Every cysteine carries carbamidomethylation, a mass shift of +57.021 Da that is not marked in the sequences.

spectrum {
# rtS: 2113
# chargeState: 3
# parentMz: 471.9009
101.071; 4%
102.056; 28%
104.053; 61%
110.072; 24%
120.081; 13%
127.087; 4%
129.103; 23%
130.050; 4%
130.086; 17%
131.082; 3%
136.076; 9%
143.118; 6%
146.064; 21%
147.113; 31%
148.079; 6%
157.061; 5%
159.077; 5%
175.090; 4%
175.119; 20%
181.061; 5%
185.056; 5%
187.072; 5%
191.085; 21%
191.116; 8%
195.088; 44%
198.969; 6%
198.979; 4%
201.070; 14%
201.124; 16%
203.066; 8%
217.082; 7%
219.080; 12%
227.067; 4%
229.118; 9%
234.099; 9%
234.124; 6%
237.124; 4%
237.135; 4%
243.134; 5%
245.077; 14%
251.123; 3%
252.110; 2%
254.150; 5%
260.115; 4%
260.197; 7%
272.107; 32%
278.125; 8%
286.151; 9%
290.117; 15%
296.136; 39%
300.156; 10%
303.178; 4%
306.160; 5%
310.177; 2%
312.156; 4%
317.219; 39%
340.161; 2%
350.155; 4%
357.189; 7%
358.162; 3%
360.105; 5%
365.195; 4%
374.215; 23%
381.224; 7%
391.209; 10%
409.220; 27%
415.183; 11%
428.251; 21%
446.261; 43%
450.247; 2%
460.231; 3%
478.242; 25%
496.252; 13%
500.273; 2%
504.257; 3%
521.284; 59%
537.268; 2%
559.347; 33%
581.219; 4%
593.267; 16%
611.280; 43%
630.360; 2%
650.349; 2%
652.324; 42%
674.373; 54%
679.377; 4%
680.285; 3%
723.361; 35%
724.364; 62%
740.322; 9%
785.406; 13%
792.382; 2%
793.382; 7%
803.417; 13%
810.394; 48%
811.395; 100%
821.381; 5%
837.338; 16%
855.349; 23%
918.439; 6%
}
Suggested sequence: HGTLSDEDIEGIK
Confidence: near certain, 99%
PTMs: none | Elemental formula: C59H96N16O24 | Calculated monoisotopic mass: 1412.6783 Da | Precursor mass error: +1.8 ppm | Share of listed intensity explained: 44% | Bond coverage: 11 of 12 | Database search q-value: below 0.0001
Assigned peaks: 102.056 = E immonium, 110.072 = H immonium, 129.103 = y1-18, 130.086 = y1-17, 147.113 = y1, 195.088 = b2, 260.197 = y2, 278.125 = b3-18, 296.136 = b3, 300.156 = int IEG, 317.219 = y3, 358.162 = int EDI, 360.105 = int DED, 381.224 = a4, 391.209 = b4-18, 409.220 = b4, 415.183 = int DIEG, 428.251 = y4-18, 446.261 = y4, 478.242 = b5-18, 496.252 = b5, 559.347 = y5, 593.267 = b6-18, 611.280 = b6, 674.373 = y6, 740.322 = b7, 785.406 = y7-18, 803.417 = y7, 837.338 = b8-18, 855.349 = b8, 918.439 = y8
Apparently also in the isolation window: MSAMFAQR (2+, m/z 471.22): 175.119 = y1, 219.080 = b2, 290.117 = b3, 303.178 = y2, 374.215 = y3, 521.284 = y4, 652.324 = y5, 723.361 = y6, 810.394 = y7

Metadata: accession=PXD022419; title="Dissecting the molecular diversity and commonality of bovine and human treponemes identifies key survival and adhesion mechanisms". The sample: organism: Treponema phagedenis; material: cell pellet. Digestion: trypsin. Acquisition instrument: Q Exactive.